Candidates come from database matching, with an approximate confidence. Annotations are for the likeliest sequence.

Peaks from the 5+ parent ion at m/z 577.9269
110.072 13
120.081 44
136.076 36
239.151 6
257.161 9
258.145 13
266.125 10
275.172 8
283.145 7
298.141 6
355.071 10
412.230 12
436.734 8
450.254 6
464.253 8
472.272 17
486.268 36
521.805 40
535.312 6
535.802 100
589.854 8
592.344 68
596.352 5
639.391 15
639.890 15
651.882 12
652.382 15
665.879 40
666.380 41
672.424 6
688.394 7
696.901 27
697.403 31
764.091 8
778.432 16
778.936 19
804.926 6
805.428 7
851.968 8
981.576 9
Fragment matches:
y2: 275.172
y3: 412.230
y5: 596.352
y10(2+): 589.854
y11(2+): 639.391
y12(2+): 696.901
y13(2+): 778.432
y14(2+): 851.968
b4: 486.268
b7(2+): 436.734
b9(2+): 535.802
b10(2+): 592.344
b11(2+): 665.879
b13(2+): 804.926
b19(3+): 764.091
y2-H2O: 257.161
y2-NH3: 258.145
y12-NH3(2+): 688.394
int(HQ): 266.125
imm H: 110.072
imm F: 120.081
imm Y: 136.076
y11(2+) iso1: 639.890
b11(2+) iso1: 666.380
y12(2+) iso1: 697.403
y13(2+) iso1: 778.936
b13(2+) iso1: 805.428
Likeliest peptide: RLSERETVVIFYDVVRVVEALHQK (90%)
Modified residues: none
Error: +2.0 ppm
Backbone bonds with an ion: 11 of 23
Protein: Serine/threonine-protein kinase 40 (STK40, Q8N2I9)
Protein positions: 168-191
Organism: Homo sapiens

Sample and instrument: This one is from Homo sapiens. The digestion used trypsin. Fragmentation used: HCD.